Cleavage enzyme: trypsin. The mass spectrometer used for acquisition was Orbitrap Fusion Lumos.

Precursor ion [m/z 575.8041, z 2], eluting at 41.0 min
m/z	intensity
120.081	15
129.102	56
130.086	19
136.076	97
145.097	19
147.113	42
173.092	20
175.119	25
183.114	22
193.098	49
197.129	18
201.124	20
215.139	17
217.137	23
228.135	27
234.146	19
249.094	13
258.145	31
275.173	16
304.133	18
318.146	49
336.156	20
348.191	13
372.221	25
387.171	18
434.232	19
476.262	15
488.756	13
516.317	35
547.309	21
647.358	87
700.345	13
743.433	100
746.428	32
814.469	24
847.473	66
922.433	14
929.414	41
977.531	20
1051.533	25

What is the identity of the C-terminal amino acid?
Lysine (K).

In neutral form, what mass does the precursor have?
1149.594 Da, i.e. (m/z − 1.00728) × 2.

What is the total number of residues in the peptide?
11 residues.

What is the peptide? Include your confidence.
{"VGM(ox)TVMGAIQK": "99%"}

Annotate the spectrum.
a2 129.102 | y1-NH3 130.086 | y1 147.113 | y2-NH3 258.145 | y2 275.173 | b3 304.133 | b4-H2O 387.171 | y9-H2O(2+) 488.756 | y5 516.317 | y6 647.358 | y7 746.428 | y8 847.473 | y10 1051.533

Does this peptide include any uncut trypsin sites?
There are none.